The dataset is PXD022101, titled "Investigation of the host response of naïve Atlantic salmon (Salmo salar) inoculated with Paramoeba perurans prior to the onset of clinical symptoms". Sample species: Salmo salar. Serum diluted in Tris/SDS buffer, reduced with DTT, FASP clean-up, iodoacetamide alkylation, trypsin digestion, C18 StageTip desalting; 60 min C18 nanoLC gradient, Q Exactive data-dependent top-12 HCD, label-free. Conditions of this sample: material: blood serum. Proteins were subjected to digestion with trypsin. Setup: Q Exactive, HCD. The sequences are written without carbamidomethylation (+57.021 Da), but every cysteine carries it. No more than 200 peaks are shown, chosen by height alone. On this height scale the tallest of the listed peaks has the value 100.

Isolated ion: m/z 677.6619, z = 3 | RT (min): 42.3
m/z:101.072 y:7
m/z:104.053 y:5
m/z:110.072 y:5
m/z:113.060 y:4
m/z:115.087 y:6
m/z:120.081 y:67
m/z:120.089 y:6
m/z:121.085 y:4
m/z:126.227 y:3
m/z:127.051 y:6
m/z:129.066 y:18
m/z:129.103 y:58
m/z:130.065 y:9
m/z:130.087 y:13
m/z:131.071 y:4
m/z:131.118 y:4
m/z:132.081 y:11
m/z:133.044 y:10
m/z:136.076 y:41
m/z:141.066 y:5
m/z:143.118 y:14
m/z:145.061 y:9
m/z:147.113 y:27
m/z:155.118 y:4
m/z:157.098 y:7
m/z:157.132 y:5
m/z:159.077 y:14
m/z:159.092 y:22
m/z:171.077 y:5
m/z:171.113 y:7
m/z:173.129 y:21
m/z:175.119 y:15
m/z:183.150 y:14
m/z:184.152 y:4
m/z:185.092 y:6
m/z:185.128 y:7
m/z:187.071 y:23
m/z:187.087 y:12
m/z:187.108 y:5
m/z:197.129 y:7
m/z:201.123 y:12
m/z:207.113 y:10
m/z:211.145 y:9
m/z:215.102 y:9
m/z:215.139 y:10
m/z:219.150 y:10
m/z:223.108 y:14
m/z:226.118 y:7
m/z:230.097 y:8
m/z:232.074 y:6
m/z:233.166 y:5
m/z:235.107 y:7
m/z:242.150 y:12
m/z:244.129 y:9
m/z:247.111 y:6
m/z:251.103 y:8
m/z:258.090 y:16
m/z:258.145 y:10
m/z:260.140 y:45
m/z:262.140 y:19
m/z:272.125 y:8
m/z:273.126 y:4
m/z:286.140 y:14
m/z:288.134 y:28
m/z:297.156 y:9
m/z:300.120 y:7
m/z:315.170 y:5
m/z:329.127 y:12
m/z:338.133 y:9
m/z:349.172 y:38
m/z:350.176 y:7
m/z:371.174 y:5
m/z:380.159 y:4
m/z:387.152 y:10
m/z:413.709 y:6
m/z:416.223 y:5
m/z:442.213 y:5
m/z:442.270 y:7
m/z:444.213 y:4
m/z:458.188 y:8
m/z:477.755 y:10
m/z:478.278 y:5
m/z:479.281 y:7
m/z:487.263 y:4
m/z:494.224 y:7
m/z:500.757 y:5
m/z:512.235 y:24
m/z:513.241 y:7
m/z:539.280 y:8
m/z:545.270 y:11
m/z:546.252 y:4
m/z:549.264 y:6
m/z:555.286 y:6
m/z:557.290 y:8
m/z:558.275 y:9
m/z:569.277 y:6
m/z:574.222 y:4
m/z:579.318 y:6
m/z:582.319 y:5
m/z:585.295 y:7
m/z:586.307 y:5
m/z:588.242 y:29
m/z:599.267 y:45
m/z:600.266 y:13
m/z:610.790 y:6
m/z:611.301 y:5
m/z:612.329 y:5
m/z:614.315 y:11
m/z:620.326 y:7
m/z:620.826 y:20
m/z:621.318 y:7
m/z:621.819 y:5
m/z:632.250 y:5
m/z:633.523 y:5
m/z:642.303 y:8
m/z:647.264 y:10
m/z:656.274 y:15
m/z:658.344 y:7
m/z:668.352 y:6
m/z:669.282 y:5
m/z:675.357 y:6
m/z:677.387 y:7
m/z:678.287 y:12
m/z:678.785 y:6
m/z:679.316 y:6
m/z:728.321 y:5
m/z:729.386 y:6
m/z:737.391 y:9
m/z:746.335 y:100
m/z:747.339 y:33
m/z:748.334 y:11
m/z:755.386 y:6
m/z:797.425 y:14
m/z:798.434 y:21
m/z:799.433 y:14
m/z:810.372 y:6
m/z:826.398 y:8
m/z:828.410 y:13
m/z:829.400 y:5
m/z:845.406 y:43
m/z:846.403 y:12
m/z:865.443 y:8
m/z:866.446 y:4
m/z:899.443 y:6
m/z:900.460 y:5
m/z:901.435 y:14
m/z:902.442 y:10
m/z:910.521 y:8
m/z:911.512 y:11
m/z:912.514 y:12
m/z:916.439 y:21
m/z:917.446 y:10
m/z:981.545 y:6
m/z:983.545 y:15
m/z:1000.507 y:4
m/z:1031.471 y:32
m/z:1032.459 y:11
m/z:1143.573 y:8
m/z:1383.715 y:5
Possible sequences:
* TWKELAN[+0.9840]GVDAVFSYSDK - confident
Formula: C92H135N21O31
Error: +0.3 ppm
Intensity explained: 54%
Bond coverage: 14 of 17
From protein: Hemopexin (hpxb, A0A1S3MVQ2)
Organism: Salmo salar
Residues the ladder does not order: T1-W2, L5-A6, N7-G8
Fragment assignments: F immonium at 120.081 | F immonium isotope at 121.085 | y1-H2O at 129.103 | y1-NH3 at 130.087 | Y immonium at 136.076 | internal AV-CO at 143.118 | y1 at 147.113 | internal GV at 157.098 | internal LA-CO at 157.132 | internal AN[+0.9840]-CO at 159.077 | W immonium at 159.092 | internal AV at 171.113 | internal LA at 185.128 | internal AN[+0.9840] at 187.071 | internal VD-CO at 187.108 | internal FS-CO at 207.113 | internal VD at 215.102 | internal SY-CO at 223.108 | internal FS at 235.107 | y2-H2O at 244.129 | internal SY at 251.103 | internal KE at 258.145 | a2 at 260.140 | y2 at 262.140 | internal N[+0.9840]GV at 272.125 | internal VDA at 286.140 | b2 at 288.134 | internal SYS at 338.133 | y3 at 349.172 | y3 isotope at 350.176 | internal N[+0.9840]GVD at 387.152 | b7-H2O++ at 413.709 | b3 at 416.223 | b8-H2O++ at 442.213 | y4-H2O at 494.224 | b9++ at 500.757 | y4 at 512.235 | y4 isotope at 513.241 | b4 at 545.270 | b10-H2O++ at 549.264 | b10++ at 558.275 | y5 at 599.267 | y5 isotope at 600.266 | y6-H2O at 728.321 | b6 at 729.386 | y6 at 746.335 | y6 isotope at 747.339 | b7-H2O at 826.398 | y7 at 845.406 | y7 isotope at 846.403 | b8 at 901.435 | b8 isotope at 902.442 | y8 at 916.439 | y8 isotope at 917.446 | b9 at 1000.507 | y9 at 1031.471